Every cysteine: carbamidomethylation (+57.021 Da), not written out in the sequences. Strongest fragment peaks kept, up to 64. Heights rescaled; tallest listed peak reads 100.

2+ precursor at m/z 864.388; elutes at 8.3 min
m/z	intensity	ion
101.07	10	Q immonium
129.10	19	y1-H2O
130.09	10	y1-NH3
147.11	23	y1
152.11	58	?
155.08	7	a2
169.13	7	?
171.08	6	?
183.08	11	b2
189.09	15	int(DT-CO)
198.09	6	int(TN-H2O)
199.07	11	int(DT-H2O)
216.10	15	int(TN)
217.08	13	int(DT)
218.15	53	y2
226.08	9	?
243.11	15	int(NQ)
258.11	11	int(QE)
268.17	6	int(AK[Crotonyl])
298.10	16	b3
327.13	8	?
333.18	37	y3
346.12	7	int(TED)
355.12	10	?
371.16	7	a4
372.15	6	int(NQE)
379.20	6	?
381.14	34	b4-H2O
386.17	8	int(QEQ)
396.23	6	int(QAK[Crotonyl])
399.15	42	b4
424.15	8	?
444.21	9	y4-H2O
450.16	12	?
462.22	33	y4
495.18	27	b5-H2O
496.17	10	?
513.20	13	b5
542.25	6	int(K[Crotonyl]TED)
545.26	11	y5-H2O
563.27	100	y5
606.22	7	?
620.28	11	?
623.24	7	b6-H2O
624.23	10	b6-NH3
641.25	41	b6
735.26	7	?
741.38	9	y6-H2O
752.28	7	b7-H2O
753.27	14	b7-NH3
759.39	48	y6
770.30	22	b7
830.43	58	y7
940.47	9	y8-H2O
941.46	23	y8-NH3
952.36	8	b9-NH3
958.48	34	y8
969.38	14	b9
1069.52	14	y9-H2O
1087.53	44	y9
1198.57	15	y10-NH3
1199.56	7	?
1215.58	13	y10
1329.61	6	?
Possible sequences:
1) [Gln->pyro-Glu]-QADTNQEQAK[Crotonyl]TEDAK | high
Elemental formula: C70H110N20O31; Share of listed intensity explained: 85%; Bond coverage: 13 of 14; Protein: Sec-independent protein translocase protein TatA (tatA, P69430); Protein positions: 68-82; Observed mass: 1726.761 Da; Order taken from the database: Q1-A2

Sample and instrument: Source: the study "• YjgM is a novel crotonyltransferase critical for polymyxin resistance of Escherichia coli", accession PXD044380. Origin (species): Escherichia coli. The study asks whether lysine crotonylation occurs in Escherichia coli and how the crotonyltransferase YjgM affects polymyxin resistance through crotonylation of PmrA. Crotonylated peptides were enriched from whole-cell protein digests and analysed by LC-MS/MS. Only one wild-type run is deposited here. Recorded for this sample: material: whole-cell protein; genotype: wild type; extract: crotonyl-lysine peptide enrichment. Proteolysis: trypsin. Instrument and fragmentation method: Q Exactive, HCD.